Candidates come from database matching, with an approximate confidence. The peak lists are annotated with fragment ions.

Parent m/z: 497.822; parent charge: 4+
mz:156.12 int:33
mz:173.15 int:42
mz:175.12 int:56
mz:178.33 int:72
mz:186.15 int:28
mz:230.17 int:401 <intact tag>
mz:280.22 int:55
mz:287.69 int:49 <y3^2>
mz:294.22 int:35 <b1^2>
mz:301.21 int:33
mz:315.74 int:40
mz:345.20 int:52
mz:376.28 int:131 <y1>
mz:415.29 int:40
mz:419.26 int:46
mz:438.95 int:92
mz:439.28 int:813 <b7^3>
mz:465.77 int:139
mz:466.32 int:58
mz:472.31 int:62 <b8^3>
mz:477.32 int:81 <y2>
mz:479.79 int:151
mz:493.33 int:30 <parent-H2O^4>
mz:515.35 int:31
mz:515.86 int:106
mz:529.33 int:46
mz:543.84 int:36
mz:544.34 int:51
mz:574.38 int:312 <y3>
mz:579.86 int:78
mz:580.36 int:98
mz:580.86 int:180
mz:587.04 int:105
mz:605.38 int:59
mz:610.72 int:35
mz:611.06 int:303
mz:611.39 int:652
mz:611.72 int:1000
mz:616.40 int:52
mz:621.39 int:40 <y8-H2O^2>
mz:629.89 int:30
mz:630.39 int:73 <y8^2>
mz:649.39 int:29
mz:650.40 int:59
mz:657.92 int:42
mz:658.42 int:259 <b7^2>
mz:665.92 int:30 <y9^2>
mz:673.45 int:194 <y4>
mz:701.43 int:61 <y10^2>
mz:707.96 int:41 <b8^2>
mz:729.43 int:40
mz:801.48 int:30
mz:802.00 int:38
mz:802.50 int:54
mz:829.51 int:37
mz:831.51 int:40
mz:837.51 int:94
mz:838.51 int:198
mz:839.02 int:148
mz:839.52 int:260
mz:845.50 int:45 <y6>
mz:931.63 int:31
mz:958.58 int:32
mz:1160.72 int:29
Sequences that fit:
- (+229.16)-K(+229.16)AAGK(+229.16)GDVPTK(+229.16), probability 99%
Modified residues: a TMT 6/10/11-plex tag on the N-terminus, a TMT 6/10/11-plex tag on K1, a TMT 6/10/11-plex tag on K5 and a TMT 6/10/11-plex tag on K11
Share of listed intensity explained: 35%
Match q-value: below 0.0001
Source protein: Large ribosomal subunit protein eL8 (RPL7A, P62424)
Precursor neutral mass: 1987.259 Da
Residues the ladder does not order: G4-K5, G6-D7

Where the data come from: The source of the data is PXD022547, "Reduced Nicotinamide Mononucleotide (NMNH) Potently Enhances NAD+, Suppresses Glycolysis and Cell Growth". The biological material was derived from Homo sapiens. Recorded for this sample: material: cultured cells. Digestion protease: trypsin. Spectra from Orbitrap Fusion Lumos, fragmentation method HCD.